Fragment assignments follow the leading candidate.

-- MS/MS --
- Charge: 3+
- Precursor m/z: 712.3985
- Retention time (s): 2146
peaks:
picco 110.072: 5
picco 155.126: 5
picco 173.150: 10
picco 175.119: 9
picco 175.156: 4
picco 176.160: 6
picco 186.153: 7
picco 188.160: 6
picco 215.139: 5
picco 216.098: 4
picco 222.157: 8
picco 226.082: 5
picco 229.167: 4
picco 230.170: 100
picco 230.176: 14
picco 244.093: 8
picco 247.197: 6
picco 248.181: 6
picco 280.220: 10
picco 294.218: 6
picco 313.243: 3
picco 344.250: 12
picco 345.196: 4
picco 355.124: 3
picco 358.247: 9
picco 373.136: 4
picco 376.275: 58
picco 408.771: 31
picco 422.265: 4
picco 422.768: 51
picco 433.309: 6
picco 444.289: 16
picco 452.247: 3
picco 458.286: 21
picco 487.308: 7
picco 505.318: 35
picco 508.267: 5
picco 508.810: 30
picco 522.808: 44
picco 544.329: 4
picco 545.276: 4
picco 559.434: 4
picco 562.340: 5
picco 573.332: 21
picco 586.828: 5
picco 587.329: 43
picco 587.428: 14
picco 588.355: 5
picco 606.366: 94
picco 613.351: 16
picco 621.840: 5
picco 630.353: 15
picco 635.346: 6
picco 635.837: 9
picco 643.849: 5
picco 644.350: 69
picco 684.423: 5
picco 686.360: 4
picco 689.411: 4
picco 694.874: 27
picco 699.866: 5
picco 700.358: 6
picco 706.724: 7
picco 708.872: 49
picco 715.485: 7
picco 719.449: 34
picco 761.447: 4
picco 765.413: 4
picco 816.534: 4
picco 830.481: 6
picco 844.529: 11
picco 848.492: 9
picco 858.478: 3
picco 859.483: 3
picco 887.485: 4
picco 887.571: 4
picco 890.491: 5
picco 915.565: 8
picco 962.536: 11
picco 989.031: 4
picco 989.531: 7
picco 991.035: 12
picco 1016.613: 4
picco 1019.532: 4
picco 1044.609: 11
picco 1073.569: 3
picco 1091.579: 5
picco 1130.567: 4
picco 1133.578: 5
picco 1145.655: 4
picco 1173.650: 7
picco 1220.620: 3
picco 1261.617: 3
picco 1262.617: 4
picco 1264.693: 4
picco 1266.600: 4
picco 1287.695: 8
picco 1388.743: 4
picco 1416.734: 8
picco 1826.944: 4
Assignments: 376.275 = y1 +K[TMT6plex]; 505.318 = y2 +E; 606.366 = y3 +T; 719.449 = y4 +I; 848.492 = y5 +E; 962.536 = y6 +N; 1091.579 = y7 +E; 1220.620 = y8 +E; 587.428 = b1 +[TMT6plex]-K[TMT6plex]; 294.218 = b1 2+; 715.485 = b2 +Q; 358.247 = b2 2+; 844.529 = b3 +E; 422.768 = b3 2+; 915.565 = b4 +A; 458.286 = b4 2+; 1044.609 = b5 +E; 522.808 = b5 2+; 1173.650 = b6 +E; 587.329 = b6 2+; 1287.695 = b7 +N; 644.350 = b7 2+; 1416.734 = b8 +E; 708.872 = b8 2+; 765.413 = b9 2+ +I; 487.308 = y2-H2O; 588.355 = y3-H2O; 830.481 = y5-H2O; 1073.569 = y7-H2O; 635.346 = b7-H2O 2+; 635.837 = b7-NH3 2+; 699.866 = b8-H2O 2+; 700.358 = b8-NH3 2+; 559.434 = a1; 816.534 = a3; 887.571 = a4; 1016.613 = a5; 1145.655 = a6; 1388.743 = a8; 706.724 = prec-NH3 3+; 215.139 = int. IT; 216.098 = int. EN-CO; 226.082 = int. EN-H2O; 244.093 = int. EN; 355.124 = int. EEN-H2O; 373.136 = int. EEN; 230.170 = tag ion
Possible peptides:
- [TMT6plex]-K[TMT6plex]QEAEENEITEK[TMT6plex] [secure, 99%]
Modifications: a TMT 6/10/11-plex tag on the N-terminus, a TMT 6/10/11-plex tag on K1 and a TMT 6/10/11-plex tag on K12
Elemental formula: C83[13C]12H158N19[15N]3O32
Precursor error: +0.5 ppm
Share of listed intensity explained: 67%
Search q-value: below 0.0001
Measured neutral mass: 2134.174 Da
Order taken from the database: none

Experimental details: The sample derives from Homo sapiens. Conditions of this sample: run type: fraction series; material: cells; fraction: 2. The digesting enzyme was trypsin. Mass spectrometer: Q Exactive HF. Fragmentation method: HCD.